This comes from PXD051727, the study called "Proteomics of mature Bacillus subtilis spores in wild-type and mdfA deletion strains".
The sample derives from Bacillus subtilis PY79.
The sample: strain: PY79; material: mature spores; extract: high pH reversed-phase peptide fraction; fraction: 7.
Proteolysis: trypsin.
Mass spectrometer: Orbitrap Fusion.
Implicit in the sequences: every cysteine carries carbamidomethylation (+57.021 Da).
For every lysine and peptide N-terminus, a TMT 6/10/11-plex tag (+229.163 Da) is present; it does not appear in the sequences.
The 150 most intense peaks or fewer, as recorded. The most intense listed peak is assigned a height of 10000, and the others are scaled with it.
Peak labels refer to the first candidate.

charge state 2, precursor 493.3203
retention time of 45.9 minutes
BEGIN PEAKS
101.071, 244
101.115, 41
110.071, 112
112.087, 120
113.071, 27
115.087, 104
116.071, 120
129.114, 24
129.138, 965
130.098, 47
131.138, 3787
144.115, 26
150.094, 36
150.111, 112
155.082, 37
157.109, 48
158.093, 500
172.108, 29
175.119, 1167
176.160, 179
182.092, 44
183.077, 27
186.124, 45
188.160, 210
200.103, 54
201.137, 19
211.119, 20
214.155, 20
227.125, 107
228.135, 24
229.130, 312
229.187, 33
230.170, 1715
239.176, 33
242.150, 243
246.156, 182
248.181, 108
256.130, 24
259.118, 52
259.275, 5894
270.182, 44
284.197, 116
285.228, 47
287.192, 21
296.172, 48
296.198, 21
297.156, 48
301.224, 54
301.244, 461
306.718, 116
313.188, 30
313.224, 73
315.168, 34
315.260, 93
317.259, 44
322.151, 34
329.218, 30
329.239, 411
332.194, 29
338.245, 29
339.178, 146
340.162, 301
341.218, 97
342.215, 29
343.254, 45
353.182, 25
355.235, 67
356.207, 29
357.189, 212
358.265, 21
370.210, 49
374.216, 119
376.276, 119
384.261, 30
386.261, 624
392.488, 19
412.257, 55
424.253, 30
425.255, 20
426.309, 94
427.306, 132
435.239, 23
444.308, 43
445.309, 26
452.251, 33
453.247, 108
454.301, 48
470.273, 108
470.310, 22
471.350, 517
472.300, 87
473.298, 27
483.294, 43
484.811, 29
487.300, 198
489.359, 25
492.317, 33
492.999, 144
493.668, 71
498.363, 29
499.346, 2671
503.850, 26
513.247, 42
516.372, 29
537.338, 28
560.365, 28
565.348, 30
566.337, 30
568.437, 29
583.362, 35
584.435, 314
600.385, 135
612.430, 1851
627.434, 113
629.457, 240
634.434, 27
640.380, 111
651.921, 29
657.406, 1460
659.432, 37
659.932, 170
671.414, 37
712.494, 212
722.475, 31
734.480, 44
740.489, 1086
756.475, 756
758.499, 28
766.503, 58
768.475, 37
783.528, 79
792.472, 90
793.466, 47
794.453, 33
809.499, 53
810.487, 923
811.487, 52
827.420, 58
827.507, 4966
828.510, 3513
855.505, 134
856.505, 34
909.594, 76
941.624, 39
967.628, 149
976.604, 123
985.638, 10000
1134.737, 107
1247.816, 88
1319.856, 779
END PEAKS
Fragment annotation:
175.119 y(1)
246.156 y(2)
374.216 y(3)
487.300 y(4)
600.385 y(5)
657.406 y(6)
329.239 b(1)
386.261 b(2)
499.346 b(3)
612.430 b(4)
740.489 b(5)
157.109 y(1)-H2O
158.093 y(1)-NH3
229.130 y(2)-NH3
356.207 y(3)-H2O
357.189 y(3)-NH3
470.273 y(4)-NH3
583.362 y(5)-NH3
640.380 y(6)-NH3
722.475 b(5)-H2O
301.244 a(1)
358.265 a(2)
471.350 a(3)
584.435 a(4)
712.494 a(5)
484.811 precursor-NH3++
985.638 precursor
284.197 int. GLL
313.188 int. LQA
355.235 int. LLQ
412.257 int. GLLQ
101.071 imm Q
112.087 imm R-NH3
129.114 imm R
230.170 intact tag
129.138 tag reporter
131.138 tag reporter
Best match: VGLLQAR, probability 0.99
Theoretical neutral mass: 984.6283 Da; Precursor error: -2.3 ppm; Explained intensity: 56%; Bond coverage: 6 of 6; Protein: Probable 6-phospho-beta-glucosidase (licH, P46320); Measured neutral mass: 984.626 Da